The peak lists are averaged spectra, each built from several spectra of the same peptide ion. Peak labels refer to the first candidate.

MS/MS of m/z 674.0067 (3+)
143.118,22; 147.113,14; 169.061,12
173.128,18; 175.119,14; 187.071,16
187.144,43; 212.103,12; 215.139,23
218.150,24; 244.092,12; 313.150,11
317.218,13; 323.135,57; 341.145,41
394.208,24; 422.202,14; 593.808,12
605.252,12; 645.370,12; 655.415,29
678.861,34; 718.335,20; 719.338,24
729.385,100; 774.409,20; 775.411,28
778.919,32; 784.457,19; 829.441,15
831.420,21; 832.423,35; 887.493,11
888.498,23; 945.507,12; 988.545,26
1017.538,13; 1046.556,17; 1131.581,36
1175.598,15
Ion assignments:
147.113: y1
169.061: b2-H2O
187.071: b2
218.150: y2
317.218: y3
341.145: b4-H2O
655.415: y6
784.457: y7
988.545: y9
Leading candidate: EGATVTGLDM[+57.0215]GFEPLQVAK - 80% / EGATVTGLD[+57.0215]MGFEPLQVAK - 10% / [+57.0215]-EGATVTGLDMGFEPLQVAK - 5%
Localization is not certain.
Source protein: Ubiquinone biosynthesis O-methyltransferase (ubiG, P17993)

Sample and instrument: Sample organism: Escherichia coli. The fragmentation method was HCD.